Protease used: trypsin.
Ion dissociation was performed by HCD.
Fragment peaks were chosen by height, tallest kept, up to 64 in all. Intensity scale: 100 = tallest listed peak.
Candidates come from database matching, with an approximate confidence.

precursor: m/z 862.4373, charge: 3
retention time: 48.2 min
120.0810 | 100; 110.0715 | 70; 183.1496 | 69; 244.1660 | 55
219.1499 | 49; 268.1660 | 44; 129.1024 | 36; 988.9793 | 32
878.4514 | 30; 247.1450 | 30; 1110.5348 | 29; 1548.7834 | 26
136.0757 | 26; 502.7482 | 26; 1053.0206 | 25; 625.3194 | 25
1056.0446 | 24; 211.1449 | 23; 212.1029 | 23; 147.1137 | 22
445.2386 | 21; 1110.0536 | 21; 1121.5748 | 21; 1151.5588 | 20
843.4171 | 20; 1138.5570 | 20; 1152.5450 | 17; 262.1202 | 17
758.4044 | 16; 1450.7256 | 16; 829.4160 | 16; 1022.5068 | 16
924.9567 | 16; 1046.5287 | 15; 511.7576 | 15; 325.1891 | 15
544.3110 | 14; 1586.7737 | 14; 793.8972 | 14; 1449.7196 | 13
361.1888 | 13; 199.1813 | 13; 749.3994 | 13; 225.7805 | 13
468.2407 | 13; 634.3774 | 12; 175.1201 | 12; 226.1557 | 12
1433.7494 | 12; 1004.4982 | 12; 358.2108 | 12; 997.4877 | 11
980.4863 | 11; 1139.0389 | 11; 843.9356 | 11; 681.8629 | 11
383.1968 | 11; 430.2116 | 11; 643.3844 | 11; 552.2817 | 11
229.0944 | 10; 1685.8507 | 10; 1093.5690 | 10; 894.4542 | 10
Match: VFNNPNITVHFNTETVDVVSNPK
How sure: confident
PTMs: none
Formula: C115H177N31O37
Theoretical neutral mass: 2584.2922 Da
Precursor mass error: -0.8 ppm
Explained intensity: 44%
Cleavages seen: 14 of 22
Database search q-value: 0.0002
Precursor neutral mass: 2584.290 Da
Residues the ladder does not order: P5-T8, F11-V16
Annotated peaks: 147.1137 -> y1 | 244.1660 -> y2 | 358.2108 -> y3 | 445.2386 -> y4 | 544.3110 -> y5 | 643.3844 -> y6 | 758.4044 -> y7 | 1449.7196 -> y13 | 1586.7737 -> y14 | 793.8972 -> y14^2 | 1685.8507 -> y15 | 843.4171 -> y15^2 | 1056.0446 -> y19^2 | 829.4160 -> y22^3 | 247.1450 -> b2 | 361.1888 -> b3 | 129.1024 -> y1-18 | 226.1557 -> y2-18 | 219.1499 -> a2 | 325.1891 -> internal-PNI | 110.0715 -> H immonium | 120.0810 -> F immonium | 1450.7256 -> y13 13C